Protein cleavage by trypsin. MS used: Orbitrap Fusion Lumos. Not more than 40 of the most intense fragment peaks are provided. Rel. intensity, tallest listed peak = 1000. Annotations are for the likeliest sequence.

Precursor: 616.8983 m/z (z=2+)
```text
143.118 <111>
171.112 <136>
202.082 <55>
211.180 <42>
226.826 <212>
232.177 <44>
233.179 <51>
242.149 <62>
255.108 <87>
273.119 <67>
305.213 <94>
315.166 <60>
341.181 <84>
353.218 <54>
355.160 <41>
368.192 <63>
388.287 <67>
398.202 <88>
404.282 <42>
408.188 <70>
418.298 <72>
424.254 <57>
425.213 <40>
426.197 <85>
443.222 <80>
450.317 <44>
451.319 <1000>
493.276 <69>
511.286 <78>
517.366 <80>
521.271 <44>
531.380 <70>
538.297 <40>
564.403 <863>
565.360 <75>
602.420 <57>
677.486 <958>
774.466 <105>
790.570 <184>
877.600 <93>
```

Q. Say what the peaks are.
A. 143.118 a2; 171.112 b2; 202.082 int NS; 242.149 b3; 255.108 int ANS-H2O; 273.119 int ANS; 305.213 intact tag; 315.166 int NSI; 425.213 b5-H2O; 426.197 b5-NH3; 443.222 b5; 451.319 y1; 538.297 b6-H2O; 564.403 y2; 677.486 y3; 790.570 y4; 877.600 y5

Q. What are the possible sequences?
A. GIANSILIK[TMTpro]
Confidence: 99%
Close rivals: nothing close

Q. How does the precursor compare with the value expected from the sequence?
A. Against the calculated m/z of 616.8985, the error is -0.3 ppm.

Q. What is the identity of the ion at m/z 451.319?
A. m/z 451.319 represents y1, namely the last residue (K), charge 1+.